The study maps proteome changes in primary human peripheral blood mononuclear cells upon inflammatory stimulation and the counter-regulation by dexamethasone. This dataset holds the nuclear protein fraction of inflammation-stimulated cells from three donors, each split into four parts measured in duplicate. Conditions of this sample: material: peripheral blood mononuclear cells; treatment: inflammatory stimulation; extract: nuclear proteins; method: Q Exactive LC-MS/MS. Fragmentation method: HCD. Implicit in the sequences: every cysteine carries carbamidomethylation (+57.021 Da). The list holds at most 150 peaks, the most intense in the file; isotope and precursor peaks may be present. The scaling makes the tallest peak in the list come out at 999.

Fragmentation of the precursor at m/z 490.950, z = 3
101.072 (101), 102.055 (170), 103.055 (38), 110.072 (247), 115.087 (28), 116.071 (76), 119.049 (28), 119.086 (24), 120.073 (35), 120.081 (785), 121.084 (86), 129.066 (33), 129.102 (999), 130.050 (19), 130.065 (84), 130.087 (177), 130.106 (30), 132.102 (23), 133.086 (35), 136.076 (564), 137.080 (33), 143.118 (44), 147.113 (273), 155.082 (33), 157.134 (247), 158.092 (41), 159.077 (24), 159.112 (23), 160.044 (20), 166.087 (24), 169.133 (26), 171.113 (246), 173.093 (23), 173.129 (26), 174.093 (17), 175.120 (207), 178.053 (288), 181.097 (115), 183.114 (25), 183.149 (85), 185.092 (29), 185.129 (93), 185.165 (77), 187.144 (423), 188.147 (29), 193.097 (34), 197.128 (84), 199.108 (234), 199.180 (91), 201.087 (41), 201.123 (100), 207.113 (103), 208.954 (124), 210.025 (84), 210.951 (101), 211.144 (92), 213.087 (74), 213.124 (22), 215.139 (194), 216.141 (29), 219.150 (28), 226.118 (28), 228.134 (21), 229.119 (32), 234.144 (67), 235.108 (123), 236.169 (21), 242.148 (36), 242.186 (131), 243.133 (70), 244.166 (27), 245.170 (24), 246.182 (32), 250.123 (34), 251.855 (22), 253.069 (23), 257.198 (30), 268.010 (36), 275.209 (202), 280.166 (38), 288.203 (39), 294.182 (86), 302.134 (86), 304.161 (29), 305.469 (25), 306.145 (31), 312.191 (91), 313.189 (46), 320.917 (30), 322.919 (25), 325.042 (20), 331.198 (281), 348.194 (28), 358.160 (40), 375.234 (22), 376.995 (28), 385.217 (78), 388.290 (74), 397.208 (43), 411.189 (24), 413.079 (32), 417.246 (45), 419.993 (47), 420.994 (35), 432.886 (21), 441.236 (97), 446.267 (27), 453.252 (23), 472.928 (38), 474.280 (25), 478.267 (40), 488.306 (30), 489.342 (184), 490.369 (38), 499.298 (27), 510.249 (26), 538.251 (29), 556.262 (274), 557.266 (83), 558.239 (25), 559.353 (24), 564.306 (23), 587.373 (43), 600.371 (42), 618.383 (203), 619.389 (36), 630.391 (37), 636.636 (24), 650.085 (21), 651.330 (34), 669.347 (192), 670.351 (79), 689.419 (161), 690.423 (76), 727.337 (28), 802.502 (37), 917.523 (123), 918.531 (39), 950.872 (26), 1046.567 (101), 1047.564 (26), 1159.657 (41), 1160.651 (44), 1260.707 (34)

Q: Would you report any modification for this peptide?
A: No, none to report.

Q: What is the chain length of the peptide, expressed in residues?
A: 13 amino acid residues.

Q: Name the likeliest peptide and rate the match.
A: IPTLEDLAETLKK (prob. 0.99)

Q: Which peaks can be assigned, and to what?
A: 147.113 [y1], 275.209 [y2], 388.290 [y3], 489.342 [y4], 618.383 [y5], 689.419 [y6], 802.502 [y7], 917.523 [y8], 1046.567 [y9], 1159.657 [y10], 1260.707 [y11], 211.144 [b2], 312.191 [b3], 669.347 [b6], 129.102 [y1-H2O], 130.087 [y1-NH3], 257.198 [y2-H2O], 236.169 [y4-H2O²⁺], 600.371 [y5-H2O], 294.182 [b3-H2O], 651.330 [b6-H2O], 183.149 [a2], 302.134 [int(AET)], 358.160 [int(LED)], 441.236 [int(PTLE)], 556.262 [int(PTLED)], 102.055 [imm(E)], 557.266 [int(PTLED) M+1], 619.389 [y5 M+1], 670.351 [b6 M+1], 690.423 [y6 M+1], 918.531 [y8 M+1], 1047.564 [y9 M+1], 1160.651 [y10 M+1]

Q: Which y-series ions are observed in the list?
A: y1, y2, y3, y4, y5, y6, y7, y8, y9, y10 and y11.

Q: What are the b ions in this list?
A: b2, b3 and b6.